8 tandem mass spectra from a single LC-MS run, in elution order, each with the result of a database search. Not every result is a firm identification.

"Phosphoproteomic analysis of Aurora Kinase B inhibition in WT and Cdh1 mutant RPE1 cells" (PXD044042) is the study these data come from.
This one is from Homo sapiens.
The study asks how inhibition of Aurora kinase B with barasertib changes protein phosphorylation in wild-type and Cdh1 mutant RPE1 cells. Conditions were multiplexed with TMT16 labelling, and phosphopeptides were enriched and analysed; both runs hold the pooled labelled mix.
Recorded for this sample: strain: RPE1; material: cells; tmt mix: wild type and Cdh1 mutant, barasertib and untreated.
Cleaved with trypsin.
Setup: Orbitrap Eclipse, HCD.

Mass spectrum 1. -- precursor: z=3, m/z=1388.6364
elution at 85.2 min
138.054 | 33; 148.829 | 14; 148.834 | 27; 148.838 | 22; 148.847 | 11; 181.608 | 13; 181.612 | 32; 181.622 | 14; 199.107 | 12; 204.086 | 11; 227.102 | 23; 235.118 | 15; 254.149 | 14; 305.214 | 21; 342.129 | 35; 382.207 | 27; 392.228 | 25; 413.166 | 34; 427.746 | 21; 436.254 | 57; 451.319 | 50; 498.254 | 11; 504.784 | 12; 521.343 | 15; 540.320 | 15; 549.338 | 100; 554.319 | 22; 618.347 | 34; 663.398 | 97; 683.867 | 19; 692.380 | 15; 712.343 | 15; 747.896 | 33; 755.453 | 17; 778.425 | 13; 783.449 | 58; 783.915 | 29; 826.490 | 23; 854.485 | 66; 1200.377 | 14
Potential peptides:
- (tmtpro)-MLPHAPGVQMQAIPEDAIPEES(ph)GDEDEDDPDK(tmtpro) [90%]
Elemental formula: C161[13C]14H274N39[15N]4O67PS2 | Precursor mass error: -0.3 ppm | Intensity explained: 75%
Annotation:
138.054 | 33 = unassigned; 148.829 | 14 = unassigned; 148.834 | 27 = unassigned; 148.838 | 22 = unassigned; 148.847 | 11 = unassigned; 181.608 | 13 = unassigned; 181.612 | 32 = unassigned; 181.622 | 14 = unassigned; 199.107 | 12 = int PE-CO; 204.086 | 11 = unassigned; 227.102 | 23 = int PE; 235.118 | 15 = int PH; 254.149 | 14 = int PGV; 305.214 | 21 = tag ion; 342.129 | 35 = int PED; 382.207 | 27 = int PGVQ; 392.228 | 25 = b4++; 413.166 | 34 = int PEDA; 427.746 | 21 = b5++; 436.254 | 57 = b1+; 451.319 | 50 = y1+; 498.254 | 11 = unassigned; 504.784 | 12 = b7++; 521.343 | 15 = a2+; 540.320 | 15 = unassigned; 549.338 | 100 = b2+; 554.319 | 22 = b8++; 618.347 | 34 = b9++; 663.398 | 97 = y3+; 683.867 | 19 = b10++; 692.380 | 15 = unassigned; 712.343 | 15 = unassigned; 747.896 | 33 = b11++; 755.453 | 17 = a4+; 778.425 | 13 = y4+; 783.449 | 58 = b4+; 783.915 | 29 = unassigned; 826.490 | 23 = a5+; 854.485 | 66 = b5+; 1200.377 | 14 = unassigned

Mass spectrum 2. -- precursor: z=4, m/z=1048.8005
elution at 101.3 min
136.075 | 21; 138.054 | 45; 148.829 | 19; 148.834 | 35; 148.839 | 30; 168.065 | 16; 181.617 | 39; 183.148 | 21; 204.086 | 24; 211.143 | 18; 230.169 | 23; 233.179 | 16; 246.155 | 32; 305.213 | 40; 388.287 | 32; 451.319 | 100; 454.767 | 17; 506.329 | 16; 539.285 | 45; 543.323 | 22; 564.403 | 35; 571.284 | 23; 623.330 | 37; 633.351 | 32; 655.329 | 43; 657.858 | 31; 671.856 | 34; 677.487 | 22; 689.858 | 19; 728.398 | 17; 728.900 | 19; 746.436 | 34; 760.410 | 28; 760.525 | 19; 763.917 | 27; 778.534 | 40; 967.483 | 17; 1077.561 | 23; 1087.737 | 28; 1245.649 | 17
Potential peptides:
- (tmtpro)-SRPAM(ox)YDVS(ph)PIAYEDYSPDDK(tmtpro)PLVTLIK(tmtpro) [90%]
Elemental formula: C168[13C]21H299N36[15N]6O59PS | Precursor mass error: +1.3 ppm | Intensity explained: 37%
Annotation:
136.075 | 21 = Y immonium; 138.054 | 45 = unassigned; 148.829 | 19 = unassigned; 148.834 | 35 = unassigned; 148.839 | 30 = unassigned; 168.065 | 16 = unassigned; 181.617 | 39 = unassigned; 183.148 | 21 = unassigned; 204.086 | 24 = unassigned; 211.143 | 18 = unassigned; 230.169 | 23 = unassigned; 233.179 | 16 = unassigned; 246.155 | 32 = unassigned; 305.213 | 40 = tag ion; 388.287 | 32 = unassigned; 451.319 | 100 = y1+; 454.767 | 17 = unassigned; 506.329 | 16 = unassigned; 539.285 | 45 = unassigned; 543.323 | 22 = unassigned; 564.403 | 35 = y2+; 571.284 | 23 = b7++; 623.330 | 37 = unassigned; 633.351 | 32 = unassigned; 655.329 | 43 = b9-H3PO4++; 657.858 | 31 = unassigned; 671.856 | 34 = unassigned; 677.487 | 22 = y3+; 689.858 | 19 = unassigned; 728.398 | 17 = unassigned; 728.900 | 19 = unassigned; 746.436 | 34 = unassigned; 760.410 | 28 = int PDDK(tmtpro); 760.525 | 19 = y8++; 763.917 | 27 = unassigned; 778.534 | 40 = y4+; 967.483 | 17 = unassigned; 1077.561 | 23 = b7-CH4SO+; 1087.737 | 28 = y7+; 1245.649 | 17 = unassigned

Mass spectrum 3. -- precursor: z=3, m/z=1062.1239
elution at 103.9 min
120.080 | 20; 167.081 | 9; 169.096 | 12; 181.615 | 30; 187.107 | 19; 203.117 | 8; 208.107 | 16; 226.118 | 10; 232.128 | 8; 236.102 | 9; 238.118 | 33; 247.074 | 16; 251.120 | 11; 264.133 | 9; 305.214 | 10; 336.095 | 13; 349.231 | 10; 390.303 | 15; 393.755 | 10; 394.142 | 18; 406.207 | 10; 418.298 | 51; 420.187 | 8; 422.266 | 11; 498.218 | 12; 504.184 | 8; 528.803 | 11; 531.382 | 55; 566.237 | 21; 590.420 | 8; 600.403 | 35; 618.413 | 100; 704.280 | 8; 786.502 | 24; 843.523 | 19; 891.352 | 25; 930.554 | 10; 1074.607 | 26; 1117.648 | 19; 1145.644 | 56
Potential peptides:
- (tmtpro)-LLSPAGSSGAPAS(ph)PAC(cam)SS(ph)PPSSEFMDVN [35%]
- (tmtpro)-LLSPAGSSGAPAS(ph)PAC(cam)SSPPSS(ph)EFMDVN [15%]
- (tmtpro)-LLSPAGSSGAPAS(ph)PAC(cam)SSPPS(ph)SEFMDVN [10%]
- (tmtpro)-LLSPAGSSGAPASPAC(cam)SS(ph)PPSS(ph)EFMDVN [10%]
- something else [30%]
These differ only in where the modification sits.
Annotation, taking the likeliest candidate:
120.080 | 20 = F immonium; 167.081 | 9 = unassigned; 169.096 | 12 = int PA; 181.615 | 30 = unassigned; 187.107 | 19 = unassigned; 203.117 | 8 = unassigned; 208.107 | 16 = unassigned; 226.118 | 10 = int PAG; 232.128 | 8 = y2+; 236.102 | 9 = unassigned; 238.118 | 33 = unassigned; 247.074 | 16 = int MD; 251.120 | 11 = unassigned; 264.133 | 9 = unassigned; 305.214 | 10 = tag ion; 336.095 | 13 = int PAS(ph); 349.231 | 10 = unassigned; 390.303 | 15 = a1+; 393.755 | 10 = unassigned; 394.142 | 18 = int FMD; 406.207 | 10 = unassigned; 418.298 | 51 = b1+; 420.187 | 8 = unassigned; 422.266 | 11 = unassigned; 498.218 | 12 = int PPSSE; 504.184 | 8 = int PAS(ph)PA; 528.803 | 11 = unassigned; 531.382 | 55 = b2+; 566.237 | 21 = unassigned; 590.420 | 8 = a3+; 600.403 | 35 = b3-H2O+; 618.413 | 100 = b3+; 704.280 | 8 = unassigned; 786.502 | 24 = b5+; 843.523 | 19 = b6+; 891.352 | 25 = unassigned; 930.554 | 10 = b7+; 1074.607 | 26 = b9+; 1117.648 | 19 = a10+; 1145.644 | 56 = b10+

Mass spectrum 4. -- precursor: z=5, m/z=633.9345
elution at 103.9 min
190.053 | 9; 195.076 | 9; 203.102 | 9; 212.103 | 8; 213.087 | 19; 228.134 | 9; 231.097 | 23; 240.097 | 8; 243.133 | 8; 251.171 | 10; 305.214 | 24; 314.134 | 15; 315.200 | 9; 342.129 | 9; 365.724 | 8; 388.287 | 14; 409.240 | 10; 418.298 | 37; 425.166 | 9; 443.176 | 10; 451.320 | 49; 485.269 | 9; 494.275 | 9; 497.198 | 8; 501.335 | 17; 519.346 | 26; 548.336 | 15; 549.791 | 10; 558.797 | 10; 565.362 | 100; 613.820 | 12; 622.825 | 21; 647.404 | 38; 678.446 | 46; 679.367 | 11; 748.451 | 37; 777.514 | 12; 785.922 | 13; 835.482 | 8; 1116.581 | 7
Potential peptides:
- (tmtpro)-LTQTSS(ph)TEQLNVLETETEVLNK(tmtpro) [45%]
- (tmtpro)-LTQTSST(ph)EQLNVLETETEVLNK(tmtpro) [15%]
- (tmtpro)-LTQTS(ph)STEQLNVLETETEVLNK(tmtpro) [15%]
- (tmtpro)-LTQTSSTEQLNVLETET(ph)EVLNK(tmtpro) [10%]
- something else [15%]
These differ only in where the modification sits.
Annotation, taking the likeliest candidate:
190.053 | 9 = unassigned; 195.076 | 9 = unassigned; 203.102 | 9 = int TE-CO; 212.103 | 8 = unassigned; 213.087 | 19 = int TE-H2O; 228.134 | 9 = int LN; 231.097 | 23 = int TE; 240.097 | 8 = unassigned; 243.133 | 8 = int LE; 251.171 | 10 = unassigned; 305.214 | 24 = tag ion; 314.134 | 15 = unassigned; 315.200 | 9 = unassigned; 342.129 | 9 = unassigned; 365.724 | 8 = unassigned; 388.287 | 14 = unassigned; 409.240 | 10 = unassigned; 418.298 | 37 = b1+; 425.166 | 9 = unassigned; 443.176 | 10 = unassigned; 451.320 | 49 = y1+; 485.269 | 9 = unassigned; 494.275 | 9 = unassigned; 497.198 | 8 = unassigned; 501.335 | 17 = b2-H2O+; 519.346 | 26 = b2+; 548.336 | 15 = y2-NH3+; 549.791 | 10 = unassigned; 558.797 | 10 = unassigned; 565.362 | 100 = y2+; 613.820 | 12 = unassigned; 622.825 | 21 = unassigned; 647.404 | 38 = b3+; 678.446 | 46 = y3+; 679.367 | 11 = unassigned; 748.451 | 37 = b4+; 777.514 | 12 = y4+; 785.922 | 13 = unassigned; 835.482 | 8 = b5+; 1116.581 | 7 = unassigned

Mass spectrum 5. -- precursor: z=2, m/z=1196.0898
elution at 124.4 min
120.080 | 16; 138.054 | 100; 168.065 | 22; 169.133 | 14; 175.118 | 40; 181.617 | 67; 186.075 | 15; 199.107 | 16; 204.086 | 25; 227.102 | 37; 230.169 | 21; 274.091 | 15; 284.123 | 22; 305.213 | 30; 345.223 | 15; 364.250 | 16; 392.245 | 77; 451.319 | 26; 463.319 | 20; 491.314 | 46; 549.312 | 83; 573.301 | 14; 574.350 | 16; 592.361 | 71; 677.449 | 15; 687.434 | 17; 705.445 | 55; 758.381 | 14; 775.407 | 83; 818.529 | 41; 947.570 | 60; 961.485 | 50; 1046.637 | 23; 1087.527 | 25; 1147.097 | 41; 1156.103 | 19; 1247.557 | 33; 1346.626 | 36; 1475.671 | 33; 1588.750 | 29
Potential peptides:
- (tmtpro)-SVTLLEVC(cam)GS(ph)WPEGFGLR [99%]
Elemental formula: C98[13C]7H165N24[15N]2O33PS | Precursor mass error: -0.7 ppm | Intensity explained: 76%
Annotation:
120.080 | 16 = F immonium; 138.054 | 100 = unassigned; 168.065 | 22 = unassigned; 169.133 | 14 = unassigned; 175.118 | 40 = y1+; 181.617 | 67 = unassigned; 186.075 | 15 = unassigned; 199.107 | 16 = int PE-CO; 204.086 | 25 = unassigned; 227.102 | 37 = int PE; 230.169 | 21 = unassigned; 274.091 | 15 = unassigned; 284.123 | 22 = int PEG; 305.213 | 30 = tag ion; 345.223 | 15 = y3+; 364.250 | 16 = a1+; 392.245 | 77 = b1+; 451.319 | 26 = unassigned; 463.319 | 20 = a2+; 491.314 | 46 = b2+; 549.312 | 83 = y5+; 573.301 | 14 = unassigned; 574.350 | 16 = b3-H2O+; 592.361 | 71 = b3+; 677.449 | 15 = a4+; 687.434 | 17 = b4-H2O+; 705.445 | 55 = b4+; 758.381 | 14 = y7-NH3+; 775.407 | 83 = y7+; 818.529 | 41 = b5+; 947.570 | 60 = b6+; 961.485 | 50 = y8+; 1046.637 | 23 = b7+; 1087.527 | 25 = y10-H3PO4+; 1147.097 | 41 = precursor-H3PO4++; 1156.103 | 19 = unassigned; 1247.557 | 33 = y11-H3PO4+; 1346.626 | 36 = y12-H3PO4+; 1475.671 | 33 = y13-H3PO4+; 1588.750 | 29 = y14-H3PO4+

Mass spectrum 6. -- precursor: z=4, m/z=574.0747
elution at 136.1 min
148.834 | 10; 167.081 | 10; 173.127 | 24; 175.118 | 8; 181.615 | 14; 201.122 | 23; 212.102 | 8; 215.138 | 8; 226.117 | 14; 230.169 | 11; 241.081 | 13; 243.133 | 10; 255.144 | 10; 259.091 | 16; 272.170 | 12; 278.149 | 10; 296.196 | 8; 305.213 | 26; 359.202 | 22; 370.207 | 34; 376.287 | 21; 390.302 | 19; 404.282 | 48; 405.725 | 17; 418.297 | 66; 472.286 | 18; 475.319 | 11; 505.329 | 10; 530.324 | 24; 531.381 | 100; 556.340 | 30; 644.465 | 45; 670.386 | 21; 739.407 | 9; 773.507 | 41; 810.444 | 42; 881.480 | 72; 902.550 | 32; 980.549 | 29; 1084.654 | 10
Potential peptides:
- (tmtpro)-IIIEELSLVAAS(ph)PTLSPR [99%]
Elemental formula: C94[13C]7H175N22[15N]2O33P | Precursor mass error: +1.3 ppm | Intensity explained: 76%
Annotation:
148.834 | 10 = unassigned; 167.081 | 10 = unassigned; 173.127 | 24 = int LS-CO; 175.118 | 8 = y1+; 181.615 | 14 = unassigned; 201.122 | 23 = int LS; 212.102 | 8 = unassigned; 215.138 | 8 = int TL; 226.117 | 14 = unassigned; 230.169 | 11 = unassigned; 241.081 | 13 = int EE-H2O; 243.133 | 10 = int IE; 255.144 | 10 = y2-NH3+; 259.091 | 16 = int EE; 272.170 | 12 = y2+; 278.149 | 10 = unassigned; 296.196 | 8 = unassigned; 305.213 | 26 = tag ion; 359.202 | 22 = y3+; 370.207 | 34 = y7-H3PO4++; 376.287 | 21 = unassigned; 390.302 | 19 = a1+; 404.282 | 48 = unassigned; 405.725 | 17 = y8-H3PO4++; 418.297 | 66 = b1+; 472.286 | 18 = y4+; 475.319 | 11 = unassigned; 505.329 | 10 = unassigned; 530.324 | 24 = unassigned; 531.381 | 100 = b2+; 556.340 | 30 = unassigned; 644.465 | 45 = b3+; 670.386 | 21 = y6+; 739.407 | 9 = y7-H3PO4+; 773.507 | 41 = b4+; 810.444 | 42 = y8-H3PO4+; 881.480 | 72 = y9-H3PO4+; 902.550 | 32 = b5+; 980.549 | 29 = y10-H3PO4+; 1084.654 | 10 = b7-H2O+

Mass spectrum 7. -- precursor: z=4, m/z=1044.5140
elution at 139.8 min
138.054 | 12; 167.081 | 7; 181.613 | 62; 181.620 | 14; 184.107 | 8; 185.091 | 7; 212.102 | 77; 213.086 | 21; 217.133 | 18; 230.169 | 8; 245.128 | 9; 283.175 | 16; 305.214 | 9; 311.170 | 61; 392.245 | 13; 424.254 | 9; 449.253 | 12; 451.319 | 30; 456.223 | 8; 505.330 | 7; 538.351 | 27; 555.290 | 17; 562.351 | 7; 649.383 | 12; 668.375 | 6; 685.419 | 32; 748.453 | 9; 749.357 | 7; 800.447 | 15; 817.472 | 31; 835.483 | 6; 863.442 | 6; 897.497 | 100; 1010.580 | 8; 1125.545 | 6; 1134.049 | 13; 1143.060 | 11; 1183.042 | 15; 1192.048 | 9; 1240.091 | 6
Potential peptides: unassigned

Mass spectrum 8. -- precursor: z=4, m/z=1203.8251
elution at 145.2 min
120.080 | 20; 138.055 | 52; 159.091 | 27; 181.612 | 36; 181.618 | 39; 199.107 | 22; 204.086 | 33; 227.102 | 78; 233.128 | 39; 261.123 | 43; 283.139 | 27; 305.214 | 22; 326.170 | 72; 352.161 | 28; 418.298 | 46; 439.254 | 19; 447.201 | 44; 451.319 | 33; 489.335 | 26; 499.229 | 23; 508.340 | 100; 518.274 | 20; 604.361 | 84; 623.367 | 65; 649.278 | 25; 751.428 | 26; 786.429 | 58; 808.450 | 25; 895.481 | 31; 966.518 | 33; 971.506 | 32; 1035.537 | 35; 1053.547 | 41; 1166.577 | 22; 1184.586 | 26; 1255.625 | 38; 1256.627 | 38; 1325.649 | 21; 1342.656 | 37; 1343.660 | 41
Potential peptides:
- (tmtpro)-LADFGSASMASPANSFVGT(ph)PYWMAPEVILAMDEGQYDGK(tmtpro) [55%]
- (tmtpro)-LADFGSASMASPANS(ph)FVGTPYWMAPEVILAMDEGQYDGK(tmtpro) [30%]
- something else [15%]
These differ only in where the modification sits.
Annotation, taking the likeliest candidate:
120.080 | 20 = F immonium; 138.055 | 52 = unassigned; 159.091 | 27 = W immonium; 181.612 | 36 = unassigned; 181.618 | 39 = unassigned; 199.107 | 22 = int PE-CO; 204.086 | 33 = unassigned; 227.102 | 78 = int PE; 233.128 | 39 = int PY-CO; 261.123 | 43 = int PY; 283.139 | 27 = int PAN; 305.214 | 22 = tag ion; 326.170 | 72 = int PEV; 352.161 | 28 = unassigned; 418.298 | 46 = b1+; 439.254 | 19 = int PEVI; 447.201 | 44 = int PYW; 451.319 | 33 = y1+; 489.335 | 26 = b2+; 499.229 | 23 = unassigned; 508.340 | 100 = y2+; 518.274 | 20 = unassigned; 604.361 | 84 = b3+; 623.367 | 65 = y3+; 649.278 | 25 = int PYWMA; 751.428 | 26 = b4+; 786.429 | 58 = y4+; 808.450 | 25 = b5+; 895.481 | 31 = b6+; 966.518 | 33 = b7+; 971.506 | 32 = y6+; 1035.537 | 35 = b8-H2O+; 1053.547 | 41 = b8+; 1166.577 | 22 = b9-H2O+; 1184.586 | 26 = b9+; 1255.625 | 38 = b10+; 1256.627 | 38 = b10+ 13C; 1325.649 | 21 = unassigned; 1342.656 | 37 = b11+; 1343.660 | 41 = b11+ 13C